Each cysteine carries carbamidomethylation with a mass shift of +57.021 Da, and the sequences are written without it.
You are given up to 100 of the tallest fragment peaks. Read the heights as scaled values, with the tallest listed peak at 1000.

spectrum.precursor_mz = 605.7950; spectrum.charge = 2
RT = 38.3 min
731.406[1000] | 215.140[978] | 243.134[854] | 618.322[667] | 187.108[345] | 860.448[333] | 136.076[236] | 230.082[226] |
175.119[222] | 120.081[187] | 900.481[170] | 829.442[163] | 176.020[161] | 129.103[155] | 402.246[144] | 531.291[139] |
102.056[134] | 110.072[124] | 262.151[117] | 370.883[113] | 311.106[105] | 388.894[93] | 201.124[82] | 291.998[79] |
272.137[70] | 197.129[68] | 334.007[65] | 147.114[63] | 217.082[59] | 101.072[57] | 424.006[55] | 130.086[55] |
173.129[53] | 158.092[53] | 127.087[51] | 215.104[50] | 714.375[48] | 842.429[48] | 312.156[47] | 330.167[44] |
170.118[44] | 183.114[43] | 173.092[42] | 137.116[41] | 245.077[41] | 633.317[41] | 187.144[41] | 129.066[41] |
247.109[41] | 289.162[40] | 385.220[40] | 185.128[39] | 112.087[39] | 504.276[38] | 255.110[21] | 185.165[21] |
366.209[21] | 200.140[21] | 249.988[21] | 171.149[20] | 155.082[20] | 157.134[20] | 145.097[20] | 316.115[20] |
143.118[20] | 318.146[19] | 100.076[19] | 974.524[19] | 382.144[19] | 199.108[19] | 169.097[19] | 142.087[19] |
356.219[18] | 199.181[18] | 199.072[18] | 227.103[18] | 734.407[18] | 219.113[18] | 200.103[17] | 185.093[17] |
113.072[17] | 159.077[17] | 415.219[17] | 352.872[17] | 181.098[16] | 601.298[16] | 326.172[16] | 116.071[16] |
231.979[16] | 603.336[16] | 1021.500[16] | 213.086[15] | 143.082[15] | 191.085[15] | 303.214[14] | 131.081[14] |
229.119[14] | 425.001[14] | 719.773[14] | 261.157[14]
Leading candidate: YM[Oxidation]APEVLESR, 90%
Molecular formula: C52H83N13O18S; Calculated mass: 1209.5700 Da; Precursor mass error: +4.5 ppm; Share of listed intensity explained: 16%; Precursor neutral mass: 1209.575 Da; Order not fixed by the main ion series: Y1-M2, P4-V6, L7-E8
Peak identities: 102.056 is imm(E) | 112.087 is imm(R-NH3) | 136.076 is imm(Y) | 158.092 is y1-NH3 | 175.119 is y1 | 247.109 is b2-CH4SO | 262.151 is y2 | 311.106 is b2 | 318.146 is b3-CH4SO | 382.144 is b3 | 415.219 is y7²⁺ | 504.276 is y4 | 714.375 is y6-H2O | 829.442 is y7 | 900.481 is y8

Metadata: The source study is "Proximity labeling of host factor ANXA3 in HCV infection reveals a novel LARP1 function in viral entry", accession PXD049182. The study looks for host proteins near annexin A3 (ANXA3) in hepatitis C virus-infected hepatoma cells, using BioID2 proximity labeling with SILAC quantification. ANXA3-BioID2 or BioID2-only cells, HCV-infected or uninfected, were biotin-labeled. Experimental condition: organism: Homo sapiens; hepatitis C virus; strain: Huh7.5; material: cell lysate streptavidin pull-down; extract: biotinylated proteins, streptavidin enrichment, in-gel trypsin digest. enzyme=trypsin. Mass spectrometer Q Exactive, fragmentation HCD.